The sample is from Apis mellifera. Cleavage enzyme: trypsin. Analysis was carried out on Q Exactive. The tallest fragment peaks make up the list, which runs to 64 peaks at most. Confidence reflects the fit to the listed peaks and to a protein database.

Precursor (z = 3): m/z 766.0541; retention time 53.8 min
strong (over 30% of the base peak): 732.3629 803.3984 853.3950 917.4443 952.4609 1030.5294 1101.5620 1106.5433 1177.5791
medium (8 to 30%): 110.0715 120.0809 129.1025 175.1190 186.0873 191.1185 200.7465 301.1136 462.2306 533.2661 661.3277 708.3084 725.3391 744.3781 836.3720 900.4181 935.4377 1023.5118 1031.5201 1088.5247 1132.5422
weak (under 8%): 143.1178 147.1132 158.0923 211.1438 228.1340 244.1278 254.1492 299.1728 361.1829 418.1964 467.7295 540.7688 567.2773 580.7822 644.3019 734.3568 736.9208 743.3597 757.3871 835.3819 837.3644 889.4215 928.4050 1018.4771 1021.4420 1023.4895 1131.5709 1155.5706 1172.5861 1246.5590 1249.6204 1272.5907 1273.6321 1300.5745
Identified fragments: 175.1190 is y1 | 361.1829 is y3 | 462.2306 is y4 | 533.2661 is y5 | 661.3277 is y6 | 732.3629 is y7 | 803.3984 is y8 | 917.4443 is y9 | 1030.5294 is y10 | 1101.5620 is y11 | 1172.5861 is y12 | 1273.6321 is y13 | 725.3391 is b6 | 853.3950 is b7 | 952.4609 is b8 | 1023.5118 is b9 | 158.0923 is y1-NH3 | 644.3019 is y6-NH3 | 900.4181 is y9-NH3 | 1155.5706 is y12-NH3 | 708.3084 is b6-NH3 | 835.3819 is b7-H2O | 836.3720 is b7-NH3 | 418.1964 is b7-H2O++ | 935.4377 is b8-NH3 | 467.7295 is b8-H2O++ | 1106.5433 is b10-H2O | 1177.5791 is b11-H2O | 186.0873 is int(NA) | 228.1340 is int(QV) | 244.1278 is int(ATA) | 299.1728 is int(QVA) | 110.0715 is imm H
Proposed sequence: QAM[Oxidation]HQLQVATAALNAAQATADR
Assignment confidence: 98%
Calculated monoisotopic mass: 2295.1390 Da; Matched intensity: 76%; Bond coverage: 15 of 21; Species: Apis mellifera; Precursor neutral mass: 2295.140 Da; Stretches of unproven order: Q1-L6, A20-D21